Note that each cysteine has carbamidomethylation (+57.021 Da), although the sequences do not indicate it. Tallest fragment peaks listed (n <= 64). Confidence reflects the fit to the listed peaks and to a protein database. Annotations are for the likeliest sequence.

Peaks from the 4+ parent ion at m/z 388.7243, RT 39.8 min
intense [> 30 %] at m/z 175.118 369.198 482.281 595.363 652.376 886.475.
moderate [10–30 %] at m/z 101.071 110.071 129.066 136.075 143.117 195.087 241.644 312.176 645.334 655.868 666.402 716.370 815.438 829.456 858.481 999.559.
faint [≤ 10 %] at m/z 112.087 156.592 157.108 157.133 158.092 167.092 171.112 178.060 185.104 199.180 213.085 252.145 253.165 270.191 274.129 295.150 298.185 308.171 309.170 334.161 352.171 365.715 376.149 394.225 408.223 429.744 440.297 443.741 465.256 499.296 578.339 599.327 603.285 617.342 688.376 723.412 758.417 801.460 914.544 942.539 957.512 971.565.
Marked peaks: 175.118 (y1) | 312.176 (y2) | 156.592 (y2^2) | 369.198 (y3) | 185.104 (y3^2) | 482.281 (y4) | 241.644 (y4^2) | 595.363 (y5) | 298.185 (y5^2) | 666.402 (y6) | 599.327 (y10^2) | 655.868 (y11^2) | 129.066 (b2) | 723.412 (b7) | 886.475 (b8) | 443.741 (b8^2) | 957.512 (b9) | 157.108 (y1-18) | 158.092 (y1-17) | 295.150 (y2-17) | 352.171 (y3-17) | 465.256 (y4-17) | 578.339 (y5-17) | 101.071 (a2) | 858.481 (a8) | 143.117 (internal GL-28) | 167.092 (internal GH-28) | 171.112 (internal GL) | 195.087 (internal GH) | 213.085 (internal PD) | 270.191 (internal LR) | 308.171 (internal LGH) | 376.149 (internal PDY) | 440.297 (internal GLLR) | 110.071 (imm H) | 112.087 (imm R-17) | 136.075 (imm Y)
Likeliest peptide: AGLLRPDYALLGHR
Conf.: firm, 99%
Mods: none
Chemical formula: C70H114N22O18
Calculated mass: 1550.8681 Da
Precursor error: -0.0 ppm
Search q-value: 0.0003
Protein: N-acetylmuramoyl-L-alanine amidase (PGLYRP2, Q96PD5)
Protein's organism: Homo sapiens
Precursor neutral mass: 1550.868 Da
Order taken from the database: A1-G2, R5-D7

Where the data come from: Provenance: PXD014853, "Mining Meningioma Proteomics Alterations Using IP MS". The sample was taken from Homo sapiens. Recorded for this sample: material: brain tumor tissue lysate; treatment: immunoprecipitation with anti-ANXA2 antibody; extract: ANXA2 immunoprecipitate, SDS-PAGE separated. Proteins were subjected to digestion with trypsin. Acquisition: HCD on Q Exactive.